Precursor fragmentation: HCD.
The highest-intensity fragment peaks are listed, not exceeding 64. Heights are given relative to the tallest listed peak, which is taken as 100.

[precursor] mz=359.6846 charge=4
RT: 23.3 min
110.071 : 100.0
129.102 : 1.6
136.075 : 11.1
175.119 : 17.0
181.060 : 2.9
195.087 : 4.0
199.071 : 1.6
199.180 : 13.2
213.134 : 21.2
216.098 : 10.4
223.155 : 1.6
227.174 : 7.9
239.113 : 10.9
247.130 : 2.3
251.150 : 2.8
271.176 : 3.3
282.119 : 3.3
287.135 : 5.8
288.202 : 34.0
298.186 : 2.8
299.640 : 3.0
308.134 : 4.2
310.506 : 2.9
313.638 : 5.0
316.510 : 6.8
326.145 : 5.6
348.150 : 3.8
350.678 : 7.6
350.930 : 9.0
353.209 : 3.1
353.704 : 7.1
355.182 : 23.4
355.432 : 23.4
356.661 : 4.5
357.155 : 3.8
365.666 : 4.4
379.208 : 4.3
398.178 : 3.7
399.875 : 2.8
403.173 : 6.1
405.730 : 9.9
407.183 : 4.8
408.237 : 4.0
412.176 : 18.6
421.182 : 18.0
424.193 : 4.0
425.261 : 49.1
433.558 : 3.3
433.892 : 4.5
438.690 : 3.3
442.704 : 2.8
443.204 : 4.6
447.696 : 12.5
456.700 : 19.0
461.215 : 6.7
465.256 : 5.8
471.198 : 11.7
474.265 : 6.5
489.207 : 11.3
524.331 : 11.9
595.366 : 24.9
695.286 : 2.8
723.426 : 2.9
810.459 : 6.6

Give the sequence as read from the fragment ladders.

The precursor appears at m/z 359.6846 with charge 4+; its neutral mass is 1434.709 Da.

y ladder, read from the C-terminal end, beginning with water plus a proton (19.018):
y1 175.119: +156.101 = R
y2 288.202: +113.083 = L/I
y3 425.261: +137.059 = H
y4 524.331: +99.070 = V
y5 595.366: +71.035 = A
y6 723.426: +128.060 = Q
y7 810.459: +87.033 = S
MH+ minus the last y ion: 625.26 = a stretch of undetermined residues

b ions read from the N-terminal end; the starting point is a proton (1.007):
b2 239.113: +238.106 = a gap that fits H + T (order open)
b3 326.145: +87.032 = S
b4 489.207: +163.062 = Y

From b 489.207, y 810.459 and the neutral mass: 137.06 = H

What the steps support is {238.106}SYHSQAVHLR; they leave the rest open. Each L may be isoleucine.

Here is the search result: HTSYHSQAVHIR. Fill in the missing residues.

238.106 = HT (calculated 238.107)
Its calculated mass is 1434.712 Da, and the precursor gives 1434.709.

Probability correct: 99%
Peak assignments: 110.071 [imm. H]; 136.075 [imm. Y]; 175.119 [y(1)]; 213.134 [y(3)^2]; 216.098 [SQ internal]; 223.155 [HI-28 internal]; 239.113 [b(2)]; 251.150 [HI internal]; 271.176 [y(2)-17]; 287.135 [SQA internal]; 288.202 [y(2)]; 298.186 [y(5)^2]; 308.134 [b(3)-18]; 313.638 [b(5)^2]; 316.510 [y(8)^3]; 326.145 [b(3)]; 348.150 [b(6)-18^2]; 353.704 [y(6)-17^2]; 355.182 [prec-18^4]; 355.432 [prec-18^4 13C]; 357.155 [b(6)^2]; 399.875 [y(10)^3]; 405.730 [y(7)^2]; 408.237 [y(3)-17]; 412.176 [b(7)-18^2]; 421.182 [b(7)^2]; 424.193 [HSQA internal]; 425.261 [y(3)]; 433.558 [y(11)^3]; 433.892 [y(11)^3 13C]; 447.696 [b(8)-18^2]; 456.700 [b(8)^2]; 461.215 [a(4)]; 465.256 [y(8)-18^2]; 471.198 [b(4)-18]; 474.265 [y(8)^2]; 489.207 [b(4)]; 524.331 [y(4)]; 595.366 [y(5)]; 695.286 [b(6)-18]; 723.426 [y(6)]; 810.459 [y(7)]